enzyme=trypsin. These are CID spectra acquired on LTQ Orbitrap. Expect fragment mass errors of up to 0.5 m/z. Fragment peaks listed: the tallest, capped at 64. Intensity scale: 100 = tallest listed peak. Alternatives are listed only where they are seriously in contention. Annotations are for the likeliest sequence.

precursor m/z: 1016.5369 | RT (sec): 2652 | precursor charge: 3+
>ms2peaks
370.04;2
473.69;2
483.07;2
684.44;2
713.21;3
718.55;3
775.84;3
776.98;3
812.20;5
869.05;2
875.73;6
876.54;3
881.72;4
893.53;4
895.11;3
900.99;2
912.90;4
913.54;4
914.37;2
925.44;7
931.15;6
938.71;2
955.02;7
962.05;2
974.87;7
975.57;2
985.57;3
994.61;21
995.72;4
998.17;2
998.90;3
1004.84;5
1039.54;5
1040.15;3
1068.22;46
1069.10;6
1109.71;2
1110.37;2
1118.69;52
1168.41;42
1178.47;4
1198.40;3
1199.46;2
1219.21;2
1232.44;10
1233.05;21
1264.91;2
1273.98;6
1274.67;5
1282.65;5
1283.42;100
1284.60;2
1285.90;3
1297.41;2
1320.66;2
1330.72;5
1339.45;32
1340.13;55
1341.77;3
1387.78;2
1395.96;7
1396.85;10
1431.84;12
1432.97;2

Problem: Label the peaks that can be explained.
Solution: 775.84 y14^2 | 1039.54 y19^2 | 1068.22 y20^2 | 1118.69 y21^2 | 1168.41 y22^2 | 1233.05 y23^2 | 1283.42 y24^2 | 1340.13 y25^2 | 1431.84 y27^2 | 913.54 b9 | 914.37 b9 iso1

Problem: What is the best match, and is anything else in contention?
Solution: GQAIITEVTGEVVSIDESASDRSKEVTVK - 99%

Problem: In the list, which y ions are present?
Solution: y14, y19, y20, y21, y22, y23, y24, y25 and y27.

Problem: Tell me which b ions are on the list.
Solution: b9.

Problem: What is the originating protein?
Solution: DNA-directed RNA polymerase subunit beta' (rpoC, A0A2T5IJC0), residues 967 to 995.